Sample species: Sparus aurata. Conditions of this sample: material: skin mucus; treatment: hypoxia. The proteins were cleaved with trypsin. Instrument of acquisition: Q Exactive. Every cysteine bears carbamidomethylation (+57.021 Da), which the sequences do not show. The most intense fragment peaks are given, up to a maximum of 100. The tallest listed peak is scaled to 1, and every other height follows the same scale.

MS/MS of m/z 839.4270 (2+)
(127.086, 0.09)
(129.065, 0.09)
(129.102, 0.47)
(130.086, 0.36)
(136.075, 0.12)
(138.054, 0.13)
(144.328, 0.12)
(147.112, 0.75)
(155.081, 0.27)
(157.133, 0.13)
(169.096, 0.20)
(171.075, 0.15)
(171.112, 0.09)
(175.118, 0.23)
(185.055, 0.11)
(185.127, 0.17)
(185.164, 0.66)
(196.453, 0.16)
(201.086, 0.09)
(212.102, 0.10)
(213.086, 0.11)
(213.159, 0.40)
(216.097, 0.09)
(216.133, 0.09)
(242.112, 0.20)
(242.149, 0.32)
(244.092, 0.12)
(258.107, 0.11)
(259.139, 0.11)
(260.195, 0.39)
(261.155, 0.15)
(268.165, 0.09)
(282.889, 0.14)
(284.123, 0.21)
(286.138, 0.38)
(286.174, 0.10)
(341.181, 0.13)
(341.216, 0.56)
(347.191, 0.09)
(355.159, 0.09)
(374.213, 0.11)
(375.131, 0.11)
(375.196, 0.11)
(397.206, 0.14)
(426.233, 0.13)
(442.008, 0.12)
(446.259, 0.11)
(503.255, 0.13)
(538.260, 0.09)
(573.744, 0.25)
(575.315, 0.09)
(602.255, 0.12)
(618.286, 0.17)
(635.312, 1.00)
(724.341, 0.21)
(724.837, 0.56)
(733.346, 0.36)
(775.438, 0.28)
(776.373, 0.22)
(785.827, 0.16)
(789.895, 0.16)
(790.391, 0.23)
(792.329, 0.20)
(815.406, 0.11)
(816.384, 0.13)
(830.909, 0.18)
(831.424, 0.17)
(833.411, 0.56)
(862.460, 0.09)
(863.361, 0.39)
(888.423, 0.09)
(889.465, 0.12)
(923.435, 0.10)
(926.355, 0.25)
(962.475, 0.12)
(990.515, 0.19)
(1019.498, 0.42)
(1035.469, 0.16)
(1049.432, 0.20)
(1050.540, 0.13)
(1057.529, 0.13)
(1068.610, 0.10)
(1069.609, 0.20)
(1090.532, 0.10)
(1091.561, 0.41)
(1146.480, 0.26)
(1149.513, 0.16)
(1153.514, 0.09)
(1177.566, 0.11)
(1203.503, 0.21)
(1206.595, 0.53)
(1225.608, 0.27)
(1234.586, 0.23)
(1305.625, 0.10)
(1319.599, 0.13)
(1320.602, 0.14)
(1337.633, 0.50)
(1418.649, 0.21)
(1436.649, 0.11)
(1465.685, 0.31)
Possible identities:
1. VLQMDTTQERSEIK: 99%
Molecular formula: C69H120N20O26S; Precursor mass error: -0.5 ppm; Share of listed intensity explained: 37%; Bond coverage: 9 of 13; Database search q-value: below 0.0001; Protein: Crystallin beta-gamma domain containing 1a (crybg1a, A0A671W128); Measured neutral mass: 1676.839 Da; Order not fixed by the main ion series: Q8-E12
Fragment ions: 129.10 y1-H2O, 130.09 y1-NH3, 147.11 y1, 185.16 a2, 213.16 b2, 260.20 y2, 341.22 b3, 375.13 internal QMD, 724.34 y12-H2O 2+, 724.84 y12-NH3 2+, 733.35 y12 2+, 789.90 y13 2+, 790.39 y13 2+ M+1, 830.91 precursor-NH3 2+, 889.47 y7, 990.52 y8, 1091.56 y9, 1206.60 y10, 1320.60 y11-NH3, 1337.63 y11, 1418.65 b12, 1465.69 y12